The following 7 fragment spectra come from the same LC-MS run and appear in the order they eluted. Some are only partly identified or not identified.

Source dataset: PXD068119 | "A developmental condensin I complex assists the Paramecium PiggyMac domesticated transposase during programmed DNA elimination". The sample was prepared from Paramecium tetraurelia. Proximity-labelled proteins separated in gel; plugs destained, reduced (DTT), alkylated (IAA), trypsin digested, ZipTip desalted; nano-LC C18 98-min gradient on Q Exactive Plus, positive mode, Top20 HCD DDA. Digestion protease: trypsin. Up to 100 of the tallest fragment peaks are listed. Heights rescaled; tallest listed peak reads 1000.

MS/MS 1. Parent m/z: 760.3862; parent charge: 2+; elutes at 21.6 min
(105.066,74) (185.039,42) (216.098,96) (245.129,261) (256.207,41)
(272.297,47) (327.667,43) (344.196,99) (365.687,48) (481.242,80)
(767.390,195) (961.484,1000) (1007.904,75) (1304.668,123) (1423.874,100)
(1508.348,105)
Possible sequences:
1. SQPFVPPH[Carbamidomethyl]AGSNPK, 0.35
Observed mass: 1518.758 Da
Fragment assignments: 216.098 [b2] | 245.129 [internal PF] | 344.196 [internal PFV] | 481.242 [y9 2+] | 767.390 [y7] | 961.484 [y9] | 1304.668 [y12]

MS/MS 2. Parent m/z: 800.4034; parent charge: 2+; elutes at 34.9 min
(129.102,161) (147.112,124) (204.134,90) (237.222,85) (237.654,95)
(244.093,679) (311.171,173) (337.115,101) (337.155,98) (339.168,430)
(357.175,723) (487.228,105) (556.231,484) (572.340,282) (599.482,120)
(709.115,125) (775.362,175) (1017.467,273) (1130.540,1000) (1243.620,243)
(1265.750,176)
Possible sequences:
1. ENLILNQQEAD[Carbamidomethyl]QK, 0.35
2. ENLILNQQE[Carbamidomethyl]ADQK, 0.35
The doubt is over which residue is modified.
Observed mass: 1598.792 Da
Fragment assignments under the best match: 129.102 [y1-H2O] | 147.112 [y1] | 244.093 [b2] | 339.168 [b3-H2O] | 357.175 [b3] | 775.362 [y6] | 1017.467 [y8] | 1130.540 [y9] | 1243.620 [y10]

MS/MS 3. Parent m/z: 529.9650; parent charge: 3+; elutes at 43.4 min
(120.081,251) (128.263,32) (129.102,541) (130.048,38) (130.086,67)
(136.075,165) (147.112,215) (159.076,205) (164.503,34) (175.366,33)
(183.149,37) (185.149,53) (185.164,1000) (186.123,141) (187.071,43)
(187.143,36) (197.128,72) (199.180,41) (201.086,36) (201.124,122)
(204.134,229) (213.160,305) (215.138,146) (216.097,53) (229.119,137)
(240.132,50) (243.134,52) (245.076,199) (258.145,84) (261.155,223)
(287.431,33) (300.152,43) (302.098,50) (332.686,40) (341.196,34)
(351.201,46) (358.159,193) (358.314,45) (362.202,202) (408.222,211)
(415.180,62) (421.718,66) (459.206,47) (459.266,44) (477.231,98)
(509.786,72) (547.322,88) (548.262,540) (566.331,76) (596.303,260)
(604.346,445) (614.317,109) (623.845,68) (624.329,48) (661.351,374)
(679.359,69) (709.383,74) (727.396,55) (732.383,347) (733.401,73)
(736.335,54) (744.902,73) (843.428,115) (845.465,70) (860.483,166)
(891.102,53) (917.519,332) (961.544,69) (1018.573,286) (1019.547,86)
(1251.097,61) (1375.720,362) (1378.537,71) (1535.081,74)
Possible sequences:
1. VLEDLTGQK[Carbamidomethyl]PVFGK, 0.50
Observed mass: 1586.873 Da
Fragment assignments: 120.081 [F immonium] | 129.102 [y1-H2O] | 130.086 [y1-NH3] | 147.112 [y1] | 185.164 [a2] | 186.123 [y2-H2O] | 204.134 [y2] | 213.160 [b2] | 351.201 [y3] | 358.159 [internal LED] | 459.206 [internal EDLT] | 459.266 [y8 2+] | 509.786 [y9 2+] | 547.322 [y5] | 566.331 [y10 2+] | 623.845 [y11 2+] | 679.359 [y12-H2O 2+] | 744.902 [y13 2+] | 917.519 [y8] | 1018.573 [y9] | 1375.720 [y12]

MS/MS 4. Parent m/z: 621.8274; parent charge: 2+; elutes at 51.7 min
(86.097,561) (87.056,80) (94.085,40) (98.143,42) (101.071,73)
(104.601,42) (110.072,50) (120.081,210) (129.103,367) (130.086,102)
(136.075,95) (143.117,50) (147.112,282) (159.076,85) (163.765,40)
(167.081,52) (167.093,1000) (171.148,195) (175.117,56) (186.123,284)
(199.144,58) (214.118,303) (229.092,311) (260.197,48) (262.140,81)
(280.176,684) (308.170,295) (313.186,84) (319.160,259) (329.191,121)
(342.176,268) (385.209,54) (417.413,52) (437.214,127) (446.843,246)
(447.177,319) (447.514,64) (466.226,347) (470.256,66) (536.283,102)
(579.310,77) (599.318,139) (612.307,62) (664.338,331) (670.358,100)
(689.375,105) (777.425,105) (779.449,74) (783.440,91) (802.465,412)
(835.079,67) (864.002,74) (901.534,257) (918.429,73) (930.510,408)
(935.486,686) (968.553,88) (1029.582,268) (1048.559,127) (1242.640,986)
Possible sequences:
1. H[Carbamidomethyl]IEVQIFGDK, 0.80
2. [Carbamidomethyl]-HIEVQIFGDK, 0.10
The doubt is over which residue is modified.
Observed mass: 1241.640 Da
Fragment assignments under the best match: 86.097 [L/I immonium] | 101.071 [Q immonium] | 110.072 [H immonium] | 120.081 [F immonium] | 129.103 [y1-H2O] | 130.086 [y1-NH3] | 147.112 [y1] | 167.093 [a1] | 262.140 [y2] | 280.176 [a2] | 308.170 [b2] | 319.160 [y3] | 437.214 [b3] | 466.226 [y4] | 470.256 [internal IEVQ] | 536.283 [b4] | 579.310 [y5] | 664.338 [b5] | 777.425 [b6] | 935.486 [y8] | 1048.559 [y9] | 1242.640 [p]

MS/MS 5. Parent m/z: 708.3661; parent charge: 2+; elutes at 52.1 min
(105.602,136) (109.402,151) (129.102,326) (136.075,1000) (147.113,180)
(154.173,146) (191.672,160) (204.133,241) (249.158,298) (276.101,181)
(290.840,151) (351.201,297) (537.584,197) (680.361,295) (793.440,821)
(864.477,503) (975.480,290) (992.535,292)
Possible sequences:
1. LYM[Oxidation]QAIVTE[Carbamidomethyl]FK, 0.45
Observed mass: 1414.718 Da
Fragment assignments: 129.102 [y1-H2O] | 136.075 [Y immonium] | 147.113 [y1] | 249.158 [a2] | 276.101 [internal M[Oxidation]Q] | 680.361 [y5] | 793.440 [y6] | 864.477 [y7] | 992.535 [y8]

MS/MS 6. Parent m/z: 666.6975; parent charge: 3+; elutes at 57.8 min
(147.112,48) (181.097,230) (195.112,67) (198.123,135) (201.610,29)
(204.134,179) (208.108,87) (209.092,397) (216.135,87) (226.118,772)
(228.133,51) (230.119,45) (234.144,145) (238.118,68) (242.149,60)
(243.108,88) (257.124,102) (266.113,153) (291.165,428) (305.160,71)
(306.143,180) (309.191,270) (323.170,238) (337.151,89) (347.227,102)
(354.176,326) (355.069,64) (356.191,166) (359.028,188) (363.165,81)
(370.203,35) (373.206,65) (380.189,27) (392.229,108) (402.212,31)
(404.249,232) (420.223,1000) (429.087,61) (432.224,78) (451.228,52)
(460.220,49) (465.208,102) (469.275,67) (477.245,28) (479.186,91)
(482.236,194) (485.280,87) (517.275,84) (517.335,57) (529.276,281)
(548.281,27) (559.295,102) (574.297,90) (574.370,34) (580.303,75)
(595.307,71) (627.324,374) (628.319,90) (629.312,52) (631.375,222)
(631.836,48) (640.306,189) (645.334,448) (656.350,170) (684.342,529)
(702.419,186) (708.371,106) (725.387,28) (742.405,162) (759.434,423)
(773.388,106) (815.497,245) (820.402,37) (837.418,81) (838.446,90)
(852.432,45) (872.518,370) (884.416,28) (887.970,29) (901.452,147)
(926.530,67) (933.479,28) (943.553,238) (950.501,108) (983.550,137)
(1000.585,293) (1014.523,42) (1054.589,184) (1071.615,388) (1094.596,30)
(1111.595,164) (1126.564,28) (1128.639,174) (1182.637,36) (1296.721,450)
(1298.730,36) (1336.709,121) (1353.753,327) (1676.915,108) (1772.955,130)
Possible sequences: no reliable match
Observed mass: 1997.071 Da

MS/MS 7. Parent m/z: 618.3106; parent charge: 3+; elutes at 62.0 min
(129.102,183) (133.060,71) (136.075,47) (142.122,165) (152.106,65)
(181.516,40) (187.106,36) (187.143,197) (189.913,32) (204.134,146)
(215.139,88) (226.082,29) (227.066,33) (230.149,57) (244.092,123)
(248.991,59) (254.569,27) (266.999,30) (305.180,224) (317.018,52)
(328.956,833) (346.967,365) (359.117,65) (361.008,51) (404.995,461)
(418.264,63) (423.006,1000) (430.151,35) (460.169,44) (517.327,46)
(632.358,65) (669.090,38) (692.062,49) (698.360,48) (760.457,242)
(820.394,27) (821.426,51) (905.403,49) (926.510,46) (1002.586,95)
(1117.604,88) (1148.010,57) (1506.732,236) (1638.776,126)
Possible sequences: unknown
Observed mass: 1851.910 Da